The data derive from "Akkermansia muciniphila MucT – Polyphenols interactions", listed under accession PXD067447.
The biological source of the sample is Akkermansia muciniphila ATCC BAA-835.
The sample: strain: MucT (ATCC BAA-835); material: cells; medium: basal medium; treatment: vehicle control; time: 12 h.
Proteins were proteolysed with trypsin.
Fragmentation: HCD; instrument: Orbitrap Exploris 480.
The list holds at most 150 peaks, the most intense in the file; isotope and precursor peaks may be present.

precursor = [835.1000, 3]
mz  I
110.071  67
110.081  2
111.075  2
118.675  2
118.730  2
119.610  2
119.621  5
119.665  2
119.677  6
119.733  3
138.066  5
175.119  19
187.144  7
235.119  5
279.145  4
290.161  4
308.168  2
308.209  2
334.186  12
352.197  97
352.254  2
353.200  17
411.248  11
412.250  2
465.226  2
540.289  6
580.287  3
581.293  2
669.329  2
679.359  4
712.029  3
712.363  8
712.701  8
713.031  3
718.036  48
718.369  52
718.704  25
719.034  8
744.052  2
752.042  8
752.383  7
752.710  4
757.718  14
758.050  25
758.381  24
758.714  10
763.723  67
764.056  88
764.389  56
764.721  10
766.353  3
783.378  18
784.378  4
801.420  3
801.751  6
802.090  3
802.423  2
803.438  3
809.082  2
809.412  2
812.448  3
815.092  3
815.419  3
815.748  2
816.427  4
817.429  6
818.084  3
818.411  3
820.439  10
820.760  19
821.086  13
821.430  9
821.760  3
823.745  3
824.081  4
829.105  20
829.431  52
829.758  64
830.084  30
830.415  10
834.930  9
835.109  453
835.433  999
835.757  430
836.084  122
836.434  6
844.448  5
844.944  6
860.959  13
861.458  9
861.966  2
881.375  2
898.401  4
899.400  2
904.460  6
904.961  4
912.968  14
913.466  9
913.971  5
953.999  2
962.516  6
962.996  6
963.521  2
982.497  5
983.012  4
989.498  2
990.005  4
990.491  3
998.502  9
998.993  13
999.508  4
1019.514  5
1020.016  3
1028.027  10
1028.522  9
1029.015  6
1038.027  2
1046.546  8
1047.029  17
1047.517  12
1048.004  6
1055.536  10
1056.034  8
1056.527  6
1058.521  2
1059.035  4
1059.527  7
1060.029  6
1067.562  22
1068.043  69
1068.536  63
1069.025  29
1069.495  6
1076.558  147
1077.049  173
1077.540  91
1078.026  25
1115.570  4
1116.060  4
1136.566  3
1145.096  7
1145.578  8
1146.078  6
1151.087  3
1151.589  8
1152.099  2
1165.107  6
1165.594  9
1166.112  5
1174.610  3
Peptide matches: {"TLHPMVHGGLLHRRDNEEHVR": "99%"}
Mods: none
Elemental formula: C106H171N39O30S
Calculated mass: 2502.2775 Da
Error: +0.3 ppm
Share of listed intensity explained: 31%
Cleavages seen: 14 of 20
Protein: Bifunctional purine biosynthesis protein PurH (purH, B2URE6)
Protein positions: 66-86
Species: Akkermansia muciniphila
Order not shown by the fragments: G8-R14
Annotation: 110.071: imm H, 111.075: imm H iso1, 175.119: y1, 187.144: a2, 235.119: internal-HP, 334.186: b3-18, 352.197: b3, 353.200: b3 iso1, 411.248: y3, 412.250: y3 iso1, 465.226: internal-HPMV, 540.289: y4, 580.287: b5, 581.293: b5 iso1, 669.329: y5, 679.359: b6, 718.036: y18^3, 718.369: y18^3 iso1, 718.704: y18^3 iso2, 719.034: y18^3 iso3, 763.723: y19^3, 764.056: y19^3 iso1, 764.389: y19^3 iso2, 764.721: y19^3 iso3, 766.353: y6-17, 783.378: y6, 784.378: y6 iso1, 801.420: y20^3, 801.751: y20^3 iso1, 802.090: y20^3 iso2, 802.423: y20^3 iso3, 803.438: b14^2, 816.427: b7, 829.105: prec-18^3, 829.431: prec-17^3, 829.758: prec-17^3 iso1, 844.448: y14^2, 844.944: y14^2 iso1, 860.959: b15^2, 861.458: b15^2 iso1, 861.966: b15^2 iso2, 881.375: y7-17, 898.401: y7, 899.400: y7 iso1, 904.460: y15-17^2, 904.961: y15-17^2 iso1, 912.968: y15^2, 913.466: y15^2 iso1, 913.971: y15^2 iso2, 953.999: y16-17^2, 962.516: y16^2, 982.497: b17^2, 1019.514: y17-17^2, 1020.016: y17-17^2 iso1, 1028.027: y17^2, 1028.522: y17^2 iso1, 1029.015: y17^2 iso2, 1038.027: b18-18^2, 1047.029: b18^2, 1067.562: y18-18^2, 1068.043: y18-17^2, 1068.536: y18-17^2 iso1, 1076.558: y18^2, 1115.570: b19^2, 1136.566: y19-17^2, 1145.096: y19^2, 1165.107: b20^2